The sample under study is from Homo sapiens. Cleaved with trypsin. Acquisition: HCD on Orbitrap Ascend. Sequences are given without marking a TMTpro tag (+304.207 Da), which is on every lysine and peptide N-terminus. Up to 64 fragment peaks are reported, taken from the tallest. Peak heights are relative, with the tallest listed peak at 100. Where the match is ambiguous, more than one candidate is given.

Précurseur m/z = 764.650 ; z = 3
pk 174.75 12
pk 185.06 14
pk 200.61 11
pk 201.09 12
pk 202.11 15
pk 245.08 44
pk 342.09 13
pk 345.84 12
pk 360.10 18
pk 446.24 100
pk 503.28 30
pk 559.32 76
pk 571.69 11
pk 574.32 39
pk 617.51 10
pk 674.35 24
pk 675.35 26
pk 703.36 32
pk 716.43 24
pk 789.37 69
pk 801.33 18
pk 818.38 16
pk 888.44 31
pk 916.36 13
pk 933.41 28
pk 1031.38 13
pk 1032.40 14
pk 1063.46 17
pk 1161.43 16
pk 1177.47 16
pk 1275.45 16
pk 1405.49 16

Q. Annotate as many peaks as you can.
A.
446.24: y4
559.32: y5
674.35: y6
789.37: y7
888.44: y8
801.33: b4
916.36: b5
1031.38: b6
1275.45: b8
503.28: b2-H3PO4
574.32: b3-H3PO4
703.36: b4-H3PO4
818.38: b5-H3PO4
933.41: b6-H3PO4
201.09: internal-EA
245.08: internal-ED
342.09: internal-EDD-H2O
360.10: internal-EDD
1032.40: b6 M+1

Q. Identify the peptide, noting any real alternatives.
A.
- S[Phospho]EAEDDEDEVDDLPSSR | 0.99